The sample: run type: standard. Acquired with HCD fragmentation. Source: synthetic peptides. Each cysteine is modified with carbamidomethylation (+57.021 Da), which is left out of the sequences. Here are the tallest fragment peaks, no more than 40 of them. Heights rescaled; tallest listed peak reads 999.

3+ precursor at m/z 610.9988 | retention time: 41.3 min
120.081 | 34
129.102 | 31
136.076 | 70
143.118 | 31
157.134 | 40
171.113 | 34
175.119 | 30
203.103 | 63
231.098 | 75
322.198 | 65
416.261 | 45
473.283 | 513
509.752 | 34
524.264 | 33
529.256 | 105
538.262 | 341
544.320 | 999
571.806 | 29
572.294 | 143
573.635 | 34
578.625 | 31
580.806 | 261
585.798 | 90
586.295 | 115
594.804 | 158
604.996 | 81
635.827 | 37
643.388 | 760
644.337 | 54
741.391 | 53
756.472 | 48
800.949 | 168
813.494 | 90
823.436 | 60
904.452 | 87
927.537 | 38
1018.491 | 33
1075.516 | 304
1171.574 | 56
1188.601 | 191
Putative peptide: TEGPRSLYNGLVAGLQR, confident
Mods: none; Molecular formula: C79H131N25O25; Monoisotopic mass: 1829.9748 Da; Observed mass: 1829.975 Da; Order not fixed by the main ion series: T1-E2, G3-L7, L15-Q16
Ion assignments: 544.320 y5; 643.388 y6; 473.283 y4; 538.262 b10++; 1075.516 b10; 1188.601 b11; 800.949 y15++; 594.804 b11++; 586.295 b11-NH3++; 529.256 b10-H2O++; 813.494 y8; 585.798 b11-H2O++; 904.452 b8; 604.996 prec-H2O+++; 231.098 b2; 136.076 Imm-Y; 322.198 y6++; 203.103 a2; 1171.574 b11-NH3; 644.337 b12++; 741.391 b7; 756.472 y7; 416.261 y3; 927.537 y9; 635.827 b12-NH3++; 509.752 b9++; 171.113 int. GL; 1018.491 b9; 143.118 int. GL-CO; 175.119 y1